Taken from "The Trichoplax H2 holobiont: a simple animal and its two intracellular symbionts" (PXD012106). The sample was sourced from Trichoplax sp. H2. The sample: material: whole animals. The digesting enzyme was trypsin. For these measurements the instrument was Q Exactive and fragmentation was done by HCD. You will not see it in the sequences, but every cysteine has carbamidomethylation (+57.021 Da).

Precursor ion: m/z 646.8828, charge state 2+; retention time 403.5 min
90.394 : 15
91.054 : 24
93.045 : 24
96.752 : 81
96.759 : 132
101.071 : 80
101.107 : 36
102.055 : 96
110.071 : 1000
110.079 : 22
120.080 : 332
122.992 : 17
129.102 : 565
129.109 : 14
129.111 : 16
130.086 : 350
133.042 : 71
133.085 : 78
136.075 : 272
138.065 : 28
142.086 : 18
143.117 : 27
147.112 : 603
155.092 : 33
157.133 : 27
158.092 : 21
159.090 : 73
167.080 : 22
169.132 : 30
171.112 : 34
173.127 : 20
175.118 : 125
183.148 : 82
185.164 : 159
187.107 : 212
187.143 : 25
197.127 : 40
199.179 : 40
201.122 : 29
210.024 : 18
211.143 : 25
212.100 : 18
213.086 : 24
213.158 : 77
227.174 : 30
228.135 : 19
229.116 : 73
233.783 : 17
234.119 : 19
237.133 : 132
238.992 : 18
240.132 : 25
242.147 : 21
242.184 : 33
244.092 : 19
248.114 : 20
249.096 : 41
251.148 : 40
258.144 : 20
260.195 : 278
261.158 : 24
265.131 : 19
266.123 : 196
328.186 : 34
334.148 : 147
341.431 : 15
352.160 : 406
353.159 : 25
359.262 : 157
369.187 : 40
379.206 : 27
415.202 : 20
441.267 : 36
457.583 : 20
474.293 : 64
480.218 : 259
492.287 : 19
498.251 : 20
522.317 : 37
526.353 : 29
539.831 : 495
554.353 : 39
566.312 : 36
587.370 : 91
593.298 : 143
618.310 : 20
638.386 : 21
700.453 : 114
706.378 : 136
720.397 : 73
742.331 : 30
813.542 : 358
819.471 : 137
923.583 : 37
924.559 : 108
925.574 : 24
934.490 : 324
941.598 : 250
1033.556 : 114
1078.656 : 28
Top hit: DVHQLLLDVIK (confidence 99%)
Calculated monoisotopic mass: 1291.7500 Da
Error: +0.8 ppm
Share of listed intensity explained: 74%
Cleavages seen: 9 of 10
Precursor neutral mass: 1291.751 Da
Order not shown by the fragments: D1-V2
Identified fragments: 110.071 immonium H, 147.112 y_1+, 129.102 y_1-H2O+, 539.831 y_9++, 352.160 b_3+, 813.542 y_7+, 130.086 y_1-NH3+, 934.490 b_8+, 260.195 y_2+, 480.218 b_4+, 941.598 y_8+, 187.107 a_2+, 266.123 int. HQ, 185.164 int. VI-CO, 359.262 y_3+, 334.148 b_3-H2O+, 593.298 b_5+, 819.471 b_7+, 706.378 b_6+, 237.133 int. VH, 1033.556 b_9+, 700.453 y_6+, 924.559 y_8-NH3+, 587.370 y_5+, 101.071 immonium Q, 213.158 int. VI, 229.116 int. LD, 474.293 y_4+, 199.179 int. LL-CO, 923.583 y_8-H2O+, 101.107 immonium K, 441.267 int. LLDV, 328.186 int. LDV, 242.184 y_2-H2O+, 227.174 int. LL, 201.122 int. LD-CO, 1078.656 y_9+, 379.206 int. HQL, 242.147 int. QL, 492.287 int. HQLL